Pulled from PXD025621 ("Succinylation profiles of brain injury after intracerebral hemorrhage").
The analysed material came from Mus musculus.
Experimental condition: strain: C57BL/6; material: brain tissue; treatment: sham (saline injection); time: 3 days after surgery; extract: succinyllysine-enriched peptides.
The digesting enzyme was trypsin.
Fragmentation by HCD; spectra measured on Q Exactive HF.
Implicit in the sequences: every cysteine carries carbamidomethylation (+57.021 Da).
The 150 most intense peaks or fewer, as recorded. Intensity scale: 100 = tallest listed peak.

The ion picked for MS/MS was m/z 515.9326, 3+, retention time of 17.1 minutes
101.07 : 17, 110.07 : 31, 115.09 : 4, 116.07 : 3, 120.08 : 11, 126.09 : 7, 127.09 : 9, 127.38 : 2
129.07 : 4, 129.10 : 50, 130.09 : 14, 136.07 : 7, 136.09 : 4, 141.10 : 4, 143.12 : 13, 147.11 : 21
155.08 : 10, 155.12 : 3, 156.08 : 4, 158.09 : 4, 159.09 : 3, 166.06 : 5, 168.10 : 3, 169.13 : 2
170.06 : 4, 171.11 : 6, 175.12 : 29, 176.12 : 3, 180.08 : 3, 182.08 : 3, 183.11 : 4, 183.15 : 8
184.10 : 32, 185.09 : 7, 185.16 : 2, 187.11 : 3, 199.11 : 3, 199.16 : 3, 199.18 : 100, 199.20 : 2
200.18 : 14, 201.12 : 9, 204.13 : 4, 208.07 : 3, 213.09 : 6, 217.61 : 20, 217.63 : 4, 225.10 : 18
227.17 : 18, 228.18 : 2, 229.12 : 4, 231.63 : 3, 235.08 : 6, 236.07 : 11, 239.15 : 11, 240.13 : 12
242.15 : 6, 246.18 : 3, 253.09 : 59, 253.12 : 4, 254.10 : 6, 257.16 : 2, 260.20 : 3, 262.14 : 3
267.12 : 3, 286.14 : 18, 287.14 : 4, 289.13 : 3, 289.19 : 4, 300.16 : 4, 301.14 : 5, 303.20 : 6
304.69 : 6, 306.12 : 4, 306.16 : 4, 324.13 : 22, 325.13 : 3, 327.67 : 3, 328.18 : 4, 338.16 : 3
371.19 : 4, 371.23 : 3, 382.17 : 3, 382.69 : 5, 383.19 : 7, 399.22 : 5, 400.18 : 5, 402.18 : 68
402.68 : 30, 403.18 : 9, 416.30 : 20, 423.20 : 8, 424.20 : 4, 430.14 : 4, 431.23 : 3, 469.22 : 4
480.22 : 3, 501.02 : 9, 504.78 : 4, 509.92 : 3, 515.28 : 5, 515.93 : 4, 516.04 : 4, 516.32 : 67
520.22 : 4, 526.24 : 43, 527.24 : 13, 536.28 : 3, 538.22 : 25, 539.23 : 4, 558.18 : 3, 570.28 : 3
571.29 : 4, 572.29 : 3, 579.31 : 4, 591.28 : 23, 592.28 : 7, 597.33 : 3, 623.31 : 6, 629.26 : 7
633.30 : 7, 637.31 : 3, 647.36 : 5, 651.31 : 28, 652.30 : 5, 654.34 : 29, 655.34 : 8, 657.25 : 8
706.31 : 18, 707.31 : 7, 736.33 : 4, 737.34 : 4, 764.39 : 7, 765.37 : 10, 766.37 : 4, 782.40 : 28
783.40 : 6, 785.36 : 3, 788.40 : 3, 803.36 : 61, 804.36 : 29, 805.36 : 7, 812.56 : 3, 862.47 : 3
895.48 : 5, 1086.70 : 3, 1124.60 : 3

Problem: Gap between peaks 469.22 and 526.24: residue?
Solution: Delta = 57.02; match: glycine (G) (residue mass 57.02).

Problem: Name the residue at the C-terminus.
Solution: Arginine, i.e. R.

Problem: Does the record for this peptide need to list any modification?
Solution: No, there is none to report.

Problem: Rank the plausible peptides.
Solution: {"DHAVDLIQKGYMR": 0.99}

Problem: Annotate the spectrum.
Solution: 175.12 -> y1, 306.16 -> y2, 469.22 -> y3, 526.24 -> y4, 654.34 -> y5, 327.67 -> y5^2+, 782.40 -> y6, 895.48 -> y7, 504.78 -> y8^2+, 647.36 -> y11^2+, 253.09 -> b2, 324.13 -> b3, 423.20 -> b4, 538.22 -> b5, 651.31 -> b6, 764.39 -> b7, 382.69 -> b7^2+, 158.09 -> y1-NH3, 289.13 -> y2-NH3, 637.31 -> y5-NH3, 765.37 -> y6-NH3, 383.19 -> y6-NH3^2+, 235.08 -> b2-H2O, 306.12 -> b3-H2O, 520.22 -> b5-H2O, 633.30 -> b6-H2O, 225.10 -> a2, 623.31 -> a6, 509.92 -> prec-H2O^3+, 515.93 -> prec^3+, 286.14 -> int(AVD), 328.18 -> int(VDL), 399.22 -> int(AVDL), 480.22 -> int(KGYM), 101.07 -> imm(Q), 110.07 -> imm(H), 136.07 -> imm(Y), 176.12 -> y1 13C, 254.10 -> b2 13C, 287.14 -> int(AVD) 13C, 325.13 -> b3 13C, 424.20 -> b4 13C, 527.24 -> y4 13C, 539.23 -> b5 13C, 655.34 -> y5 13C, 766.37 -> y6-NH3 13C, 783.40 -> y6 13C

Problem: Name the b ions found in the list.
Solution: b2, b3, b4, b5, b6 and b7.

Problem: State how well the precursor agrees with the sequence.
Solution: A theoretical m/z of 515.9329 puts the error at -0.6 ppm.